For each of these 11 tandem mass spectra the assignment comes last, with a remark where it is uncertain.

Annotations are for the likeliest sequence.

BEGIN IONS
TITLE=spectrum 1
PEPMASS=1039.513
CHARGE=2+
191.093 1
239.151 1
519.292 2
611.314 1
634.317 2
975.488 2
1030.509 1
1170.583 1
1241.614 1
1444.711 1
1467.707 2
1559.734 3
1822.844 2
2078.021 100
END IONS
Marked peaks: 239.151 [b2-NH3]; 519.292 [y5]; 611.314 [b5]; 634.317 [y6]; 1030.509 [precursor-H2O++]; 1170.583 [y11]; 1241.614 [y12]; 1444.711 [b13]; 1467.707 [y14]; 1559.734 [b14]; 1822.844 [y17]; 2078.021 [precursor]
Sequences that fit:
1. VRPEEPEAPQPVDDSLSGR: very likely, 90%
Mods: none | Formula: C87H140N26O33 | Monoisotopic mass: 2077.0076 Da | Residues whose order the peaks leave open: V1-R2, P3-E5, P6-E7, P9-D13, S15-R19

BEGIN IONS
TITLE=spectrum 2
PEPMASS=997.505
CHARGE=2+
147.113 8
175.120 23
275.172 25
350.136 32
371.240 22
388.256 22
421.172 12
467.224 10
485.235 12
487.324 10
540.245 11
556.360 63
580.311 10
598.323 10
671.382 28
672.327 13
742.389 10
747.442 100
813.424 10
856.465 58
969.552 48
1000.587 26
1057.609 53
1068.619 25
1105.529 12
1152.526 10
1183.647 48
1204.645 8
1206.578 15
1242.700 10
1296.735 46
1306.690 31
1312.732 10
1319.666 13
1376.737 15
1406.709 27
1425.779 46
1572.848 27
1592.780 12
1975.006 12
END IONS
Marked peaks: 175.120 [y1]; 350.136 [b3]; 371.240 [y3]; 421.172 [b4]; 556.360 [y5]; 671.382 [y6]; 856.465 [y8]; 969.552 [y9]; 1068.619 [y10]; 1183.647 [y11]; 1296.735 [y12]; 1425.779 [y13]; 1572.848 [y14]
Sequences that fit:
1. YADAFELDVLGQN(deam)GKPVR with an M+1 precursor: long shot, 35%

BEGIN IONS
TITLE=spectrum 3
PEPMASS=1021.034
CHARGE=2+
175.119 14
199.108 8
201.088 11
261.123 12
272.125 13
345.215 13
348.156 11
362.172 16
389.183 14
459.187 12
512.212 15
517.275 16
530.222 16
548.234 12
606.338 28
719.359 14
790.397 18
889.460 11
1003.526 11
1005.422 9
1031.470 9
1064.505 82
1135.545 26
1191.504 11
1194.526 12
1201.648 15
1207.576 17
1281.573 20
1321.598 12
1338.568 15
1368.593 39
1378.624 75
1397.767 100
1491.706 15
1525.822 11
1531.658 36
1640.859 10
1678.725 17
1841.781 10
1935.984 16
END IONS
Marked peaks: 345.215 [y3]; 719.359 [y7]; 790.397 [y8]; 889.460 [y9]; 1201.648 [y12]; 1397.767 [y14]; 1525.822 [y16]; 1640.859 [y17]
Sequences that fit:
1. ISAGADGAPVAQLVASTGEPTK with an M+1 precursor: very likely, 90%
Mods: none | Formula: C87H146N24O32 | Monoisotopic mass: 2039.0535 Da | Residues whose order the peaks leave open: I1-A5, G7-A8, P9-V10, A11-L13, S16-E19, P20-K22

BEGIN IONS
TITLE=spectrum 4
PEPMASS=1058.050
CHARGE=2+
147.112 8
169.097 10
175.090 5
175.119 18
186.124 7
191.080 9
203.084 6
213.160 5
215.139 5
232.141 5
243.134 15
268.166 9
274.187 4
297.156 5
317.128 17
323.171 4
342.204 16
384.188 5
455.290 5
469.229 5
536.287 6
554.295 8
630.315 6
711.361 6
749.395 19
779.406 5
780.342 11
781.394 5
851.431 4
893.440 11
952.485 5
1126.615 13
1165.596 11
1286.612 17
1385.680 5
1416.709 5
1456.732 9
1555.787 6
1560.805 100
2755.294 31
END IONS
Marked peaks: 175.119 [y1]; 268.166 [internal-PAV]; 297.156 [internal-QPA]; 384.188 [b4]; 536.287 [b6-H2O]; 554.295 [b6]; 1165.596 [y11]; 1560.805 [y15]
Sequences that fit:
1. GTQPAVPAQVAYEITSATGPR with an M+1 precursor: toss-up, 60%

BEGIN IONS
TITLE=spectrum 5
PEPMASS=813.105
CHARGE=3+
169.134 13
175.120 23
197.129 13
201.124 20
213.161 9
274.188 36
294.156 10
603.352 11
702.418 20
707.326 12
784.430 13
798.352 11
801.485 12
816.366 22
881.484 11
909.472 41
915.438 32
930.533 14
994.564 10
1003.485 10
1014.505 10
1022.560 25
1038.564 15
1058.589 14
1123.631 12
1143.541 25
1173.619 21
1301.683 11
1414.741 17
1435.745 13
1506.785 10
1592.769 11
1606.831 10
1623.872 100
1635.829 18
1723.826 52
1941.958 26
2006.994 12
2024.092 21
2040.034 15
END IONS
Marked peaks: 175.120 [y1]; 274.188 [y2]; 294.156 [b3]; 603.352 [y5]; 702.418 [y6]; 801.485 [y7]; 881.484 [a8]; 909.472 [b8]; 930.533 [y8]; 994.564 [a9]; 1022.560 [b9]; 1058.589 [y10]; 1173.619 [y11]; 1301.683 [y12]; 1414.741 [y13]; 1435.745 [b13]; 1506.785 [b14]; 1635.829 [b15]
Sequences that fit:
1. VGHHLVEHLLQDGAEVVITDVR with an M+1 precursor: near certain, 99%
Mods: none | Formula: C107H174N32O33 | Monoisotopic mass: 2435.2921 Da | Residues whose order the peaks leave open: V1-H3, H4-H8, I18-D20

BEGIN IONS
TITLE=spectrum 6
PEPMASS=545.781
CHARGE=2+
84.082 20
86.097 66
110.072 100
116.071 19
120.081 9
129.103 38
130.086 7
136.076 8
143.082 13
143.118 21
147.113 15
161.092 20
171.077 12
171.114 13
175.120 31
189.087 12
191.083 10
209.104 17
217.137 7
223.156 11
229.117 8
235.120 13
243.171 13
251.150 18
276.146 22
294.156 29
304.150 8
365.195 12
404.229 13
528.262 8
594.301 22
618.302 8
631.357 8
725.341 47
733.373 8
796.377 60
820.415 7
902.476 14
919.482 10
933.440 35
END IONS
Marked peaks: 84.082 [K-NH3 immonium]; 86.097 [L/I immonium]; 129.103 [y1-H2O]; 130.086 [y1-NH3]; 147.113 [y1]; 161.092 [a2]; 171.077 [b2-H2O]; 189.087 [b2]; 404.229 [y3]; 631.357 [y5]; 902.476 [y8]
Sequences that fit:
1. STDGVNIWAK: likely, 75%

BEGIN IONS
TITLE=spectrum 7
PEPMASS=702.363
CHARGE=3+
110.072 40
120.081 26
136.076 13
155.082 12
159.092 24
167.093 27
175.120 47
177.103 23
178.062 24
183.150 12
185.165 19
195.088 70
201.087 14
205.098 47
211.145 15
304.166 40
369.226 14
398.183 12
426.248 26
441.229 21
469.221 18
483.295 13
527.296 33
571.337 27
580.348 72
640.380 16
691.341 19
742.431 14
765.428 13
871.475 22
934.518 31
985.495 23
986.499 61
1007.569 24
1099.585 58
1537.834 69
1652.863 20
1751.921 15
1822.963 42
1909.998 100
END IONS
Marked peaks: 110.072 [H immonium]; 159.092 [W immonium]; 167.093 [a2]; 175.120 [y1]; 183.150 [internal-PL-CO]; 195.088 [b2]; 211.145 [internal-PL]; 571.337 [y4]; 1007.569 [y8]; 1537.834 [y12]; 1652.863 [y13]; 1751.921 [y14]; 1822.963 [y15]; 1909.998 [y16]
Sequences that fit:
1. GHSAVDWSTRPLPEPWLR with an M+1 precursor: very likely, 90%
Mods: none | Formula: C96H142N28O26 | Monoisotopic mass: 2103.0650 Da | Residues whose order the peaks leave open: G1-H2, W7-R10, P11-E14, P15-L17

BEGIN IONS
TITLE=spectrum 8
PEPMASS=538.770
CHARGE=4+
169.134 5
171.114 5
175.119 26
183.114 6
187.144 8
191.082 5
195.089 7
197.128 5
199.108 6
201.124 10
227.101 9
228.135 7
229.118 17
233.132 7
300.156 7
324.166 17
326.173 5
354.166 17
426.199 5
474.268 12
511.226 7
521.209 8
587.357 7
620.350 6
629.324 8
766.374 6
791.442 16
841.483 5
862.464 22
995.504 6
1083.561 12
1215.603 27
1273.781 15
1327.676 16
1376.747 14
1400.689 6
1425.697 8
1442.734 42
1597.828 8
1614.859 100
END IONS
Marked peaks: 175.119 [y1]; 474.268 [y4]; 587.357 [y5]; 791.442 [y7]; 1400.689 [y13]
Sequences that fit:
1. AAPEVFHTNEGHAGFLGLER: very likely, 90%
Mods: none | Formula: C96H142N28O29 | Monoisotopic mass: 2151.0498 Da | Residues whose order the peaks leave open: A1-H7, T8-A13, G14-F15, G17-E19

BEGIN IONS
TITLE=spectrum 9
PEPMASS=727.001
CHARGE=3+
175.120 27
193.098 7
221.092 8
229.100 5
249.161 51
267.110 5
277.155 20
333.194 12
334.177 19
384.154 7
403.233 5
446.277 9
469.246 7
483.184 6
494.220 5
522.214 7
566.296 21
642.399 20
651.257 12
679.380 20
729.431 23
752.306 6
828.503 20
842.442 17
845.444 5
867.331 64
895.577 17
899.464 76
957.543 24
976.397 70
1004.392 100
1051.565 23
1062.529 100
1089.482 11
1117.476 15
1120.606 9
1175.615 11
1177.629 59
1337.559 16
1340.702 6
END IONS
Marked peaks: 175.120 [y1]; 193.098 [internal-YG-CO]; 221.092 [internal-YG]; 229.100 [a2]; 249.161 [internal-LY-CO]; 267.110 [internal-HE]; 277.155 [internal-LY]; 334.177 [internal-LYG]; 384.154 [internal-YGY]; 403.233 [y3]; 483.184 [internal-HETD]; 494.220 [a4]; 522.214 [b4]; 566.296 [y4]; 651.257 [b5]; 679.380 [y5]; 752.306 [b6]; 842.442 [y6]; 867.331 [b7]; 899.464 [y7]; 976.397 [a8]; 1004.392 [b8]; 1062.529 [y8]; 1089.482 [a9]; 1117.476 [b9]; 1175.615 [y9]; 1337.559 [b11]
Sequences that fit:
1. C(pyrocam)LQHETDHLYGYLYIDR: likely, 70%

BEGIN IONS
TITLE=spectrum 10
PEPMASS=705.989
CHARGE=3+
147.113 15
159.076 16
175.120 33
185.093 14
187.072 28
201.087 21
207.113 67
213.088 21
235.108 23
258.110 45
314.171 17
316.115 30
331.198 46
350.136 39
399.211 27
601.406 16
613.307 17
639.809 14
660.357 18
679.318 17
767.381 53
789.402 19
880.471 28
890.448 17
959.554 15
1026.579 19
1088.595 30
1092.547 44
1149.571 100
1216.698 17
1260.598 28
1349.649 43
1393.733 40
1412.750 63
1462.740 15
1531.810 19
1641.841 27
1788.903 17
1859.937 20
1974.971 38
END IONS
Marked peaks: 147.113 [y1]; 159.076 [b2]; 314.171 [y3-NH3]; 331.198 [y3]; 660.357 [y6]; 789.402 [y7]; 890.448 [y8]
Sequences that fit:
1. GTTFAEGGEPDYTESELPSK with an M+1 precursor: very likely, 90%
Mods: none | Formula: C91H135N21O37 | Monoisotopic mass: 2113.9328 Da | Residues whose order the peaks leave open: G1-T2, T3-Y12, S15-L17, P18-S19

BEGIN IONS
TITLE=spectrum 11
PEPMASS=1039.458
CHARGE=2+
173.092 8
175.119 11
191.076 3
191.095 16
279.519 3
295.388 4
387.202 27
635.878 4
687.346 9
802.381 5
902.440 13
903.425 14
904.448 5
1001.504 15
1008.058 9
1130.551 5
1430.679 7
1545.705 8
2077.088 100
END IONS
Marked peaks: 173.092 [b2]; 175.119 [y1]; 387.202 [y3]; 687.346 [y7]; 802.381 [y8]; 903.425 [y9]; 1130.551 [y12]; 1430.679 [y15]; 1545.705 [y16]
Sequences that fit:
1. TAETEDADNGAVTN(deam)GTAAPDR with an M+1 precursor: likely, 75%
2. TAETEDADN(deam)GAVTNGTAAPDR with an M+1 precursor: long shot, 10%

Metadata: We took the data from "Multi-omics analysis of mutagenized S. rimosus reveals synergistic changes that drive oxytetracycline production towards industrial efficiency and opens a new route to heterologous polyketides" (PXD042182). The sample material stems from Streptomyces rimosus subsp. rimosus. Digest: trypsin. Spectra were acquired on Q Exactive HF. Fragment peaks have been charge-reduced to 1+ wherever their charge could be determined.